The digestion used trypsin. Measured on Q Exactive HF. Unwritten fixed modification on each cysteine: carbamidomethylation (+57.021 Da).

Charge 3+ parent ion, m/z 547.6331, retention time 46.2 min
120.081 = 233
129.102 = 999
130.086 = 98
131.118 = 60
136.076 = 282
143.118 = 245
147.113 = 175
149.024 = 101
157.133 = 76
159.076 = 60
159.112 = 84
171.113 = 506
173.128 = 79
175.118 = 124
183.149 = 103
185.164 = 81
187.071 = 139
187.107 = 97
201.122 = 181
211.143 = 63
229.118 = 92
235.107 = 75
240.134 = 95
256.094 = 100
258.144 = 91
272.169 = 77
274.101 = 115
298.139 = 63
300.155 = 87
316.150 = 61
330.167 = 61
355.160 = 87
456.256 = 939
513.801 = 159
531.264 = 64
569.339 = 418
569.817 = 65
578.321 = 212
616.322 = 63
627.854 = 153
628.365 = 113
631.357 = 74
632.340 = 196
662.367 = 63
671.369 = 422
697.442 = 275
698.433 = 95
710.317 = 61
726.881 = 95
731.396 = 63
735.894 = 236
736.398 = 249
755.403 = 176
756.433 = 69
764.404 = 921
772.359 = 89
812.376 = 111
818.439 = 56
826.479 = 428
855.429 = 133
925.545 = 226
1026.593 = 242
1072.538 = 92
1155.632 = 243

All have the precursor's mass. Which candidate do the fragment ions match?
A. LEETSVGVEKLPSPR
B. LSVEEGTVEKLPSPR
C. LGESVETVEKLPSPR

(C)

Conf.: 0.99
Explained peaks: 143.12 a2, 159.08 internal-GE-CO, 159.11 internal-SV-CO, 171.11 b2, 173.13 internal-TV-CO, 175.12 y1, 183.15 internal-LP-CO, 187.07 internal-GE, 187.11 internal-SV, 201.12 internal-TV, 211.14 internal-LP, 229.12 internal-VE, 240.13 internal-EK-H2O, 256.09 internal-GES-H2O, 258.14 internal-EK, 272.17 y2, 274.10 internal-GES, 298.14 internal-ESV-H2O, 300.16 b3, 316.15 internal-ESV, 330.17 internal-VET, 456.26 y4, 513.80 y9²⁺, 569.34 y5, 578.32 y10²⁺, 627.85 y11²⁺, 662.37 y12-H2O²⁺, 671.37 y12²⁺, 726.88 y13-H2O²⁺, 735.89 y13²⁺, 736.40 y13²⁺ isotope, 755.40 y14-H2O²⁺, 764.40 y14²⁺, 826.48 y7, 925.55 y8, 1026.59 y9, 1155.63 y10